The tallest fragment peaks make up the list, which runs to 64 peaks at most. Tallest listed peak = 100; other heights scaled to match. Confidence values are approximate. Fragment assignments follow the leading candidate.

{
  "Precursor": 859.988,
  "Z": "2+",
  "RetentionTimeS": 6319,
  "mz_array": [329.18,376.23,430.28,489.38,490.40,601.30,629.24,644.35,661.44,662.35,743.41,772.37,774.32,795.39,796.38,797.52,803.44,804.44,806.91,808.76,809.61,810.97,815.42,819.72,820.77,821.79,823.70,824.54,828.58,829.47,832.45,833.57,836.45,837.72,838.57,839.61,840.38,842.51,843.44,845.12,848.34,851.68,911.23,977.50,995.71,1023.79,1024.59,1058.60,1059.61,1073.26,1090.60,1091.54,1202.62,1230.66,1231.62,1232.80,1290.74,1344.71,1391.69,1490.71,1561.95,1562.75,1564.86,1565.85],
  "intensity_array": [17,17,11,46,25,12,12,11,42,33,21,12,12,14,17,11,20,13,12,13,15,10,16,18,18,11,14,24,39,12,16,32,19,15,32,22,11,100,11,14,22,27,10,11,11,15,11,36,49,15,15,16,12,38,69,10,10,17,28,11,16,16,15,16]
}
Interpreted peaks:
| m/z | ion |
|---|---|
| 376.23 | y1 +K[TMT6plex] |
| 489.38 | y2 +I |
| 661.44 | y4 +GD |
| 1090.60 | y8 |
| 329.18 | b1 +[TMT6plex]-V |
| 430.28 | b2 +T |
| 743.41 | b5 +AQN |
| 1058.60 | b8 +LSD |
| 1230.66 | b10 +GD |
| 838.57 | b6-H2O |
| 828.58 | a6 |
| 1202.62 | a10 |
Rank 1: [TMT6plex]-VTAQNLSDGDIK[TMT6plex]
How sure: confident
Explained intensity: 25% | Cleavages seen: 7 of 11 | Protein: Coiled-coil and C2 domain-containing protein 2A (Cc2d2a, Q8CFW7) | Species: Mus musculus | Precursor neutral mass: 1717.961 Da

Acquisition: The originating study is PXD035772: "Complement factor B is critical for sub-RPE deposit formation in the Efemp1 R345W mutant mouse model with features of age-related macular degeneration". The sample originates from Mus musculus. Peptides were produced with trypsin as the protease. Data were collected with CID fragmentation on Orbitrap Fusion Lumos. Fragment tolerance: 0.5 m/z.